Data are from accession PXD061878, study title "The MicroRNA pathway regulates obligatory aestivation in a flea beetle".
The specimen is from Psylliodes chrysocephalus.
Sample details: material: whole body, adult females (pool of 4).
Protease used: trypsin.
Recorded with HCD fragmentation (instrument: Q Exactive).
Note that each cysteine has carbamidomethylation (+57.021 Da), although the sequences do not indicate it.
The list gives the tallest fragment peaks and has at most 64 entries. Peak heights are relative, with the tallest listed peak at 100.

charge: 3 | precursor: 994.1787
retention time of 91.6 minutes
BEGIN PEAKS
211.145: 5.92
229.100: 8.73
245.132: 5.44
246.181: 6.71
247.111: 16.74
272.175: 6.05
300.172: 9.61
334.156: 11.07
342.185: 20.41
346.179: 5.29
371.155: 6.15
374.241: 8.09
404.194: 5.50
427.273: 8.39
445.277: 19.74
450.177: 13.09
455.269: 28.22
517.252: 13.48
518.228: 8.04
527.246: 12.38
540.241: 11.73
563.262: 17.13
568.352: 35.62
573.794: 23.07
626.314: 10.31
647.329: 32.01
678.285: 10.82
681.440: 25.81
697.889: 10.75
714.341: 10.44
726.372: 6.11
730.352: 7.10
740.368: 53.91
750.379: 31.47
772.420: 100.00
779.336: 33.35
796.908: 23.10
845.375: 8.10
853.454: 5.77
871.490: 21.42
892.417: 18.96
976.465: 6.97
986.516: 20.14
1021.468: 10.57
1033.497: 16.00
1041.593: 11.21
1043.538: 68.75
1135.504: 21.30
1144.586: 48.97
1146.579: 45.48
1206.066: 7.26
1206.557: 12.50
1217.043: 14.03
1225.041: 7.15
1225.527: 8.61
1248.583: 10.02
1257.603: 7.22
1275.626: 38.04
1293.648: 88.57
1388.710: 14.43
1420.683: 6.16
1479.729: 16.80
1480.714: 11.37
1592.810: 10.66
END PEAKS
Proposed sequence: APGGQEPLPEGLFWLLMTGDVPTEAQVK (fairly confident)
Mods: none; Elemental formula: C136H210N32O41S; Precursor error: +3.0 ppm; Matched intensity: 53%; Backbone bonds with an ion: 17 of 27; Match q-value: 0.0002; Taxon: Psylliodes chrysocephalus; Neutral mass: 2979.514 Da; Stretches of unproven order: A1-E6, P7-L8, P9-E10, P22-E24, V27-K28
Annotated peaks: 246.18: y2, 374.24: y3, 445.28: y4, 772.42: y7, 871.49: y8, 986.52: y9, 1043.54: y10, 1144.59: y11, 1275.63: y12, 1388.71: y13, 540.24: b6, 750.38: b8, 976.47: b10, 1033.50: b11, 1146.58: b12, 1293.65: b13, 1479.73: b14, 1592.81: b15, 211.15: int. PL, 245.13: int. LM, 272.18: int. WL-CO, 300.17: int. WL, 334.16: int. FW, 346.18: int. LMT, 527.25: int. PTEAQ, 626.31: int. PTEAQV, 730.35: int. PEGLFW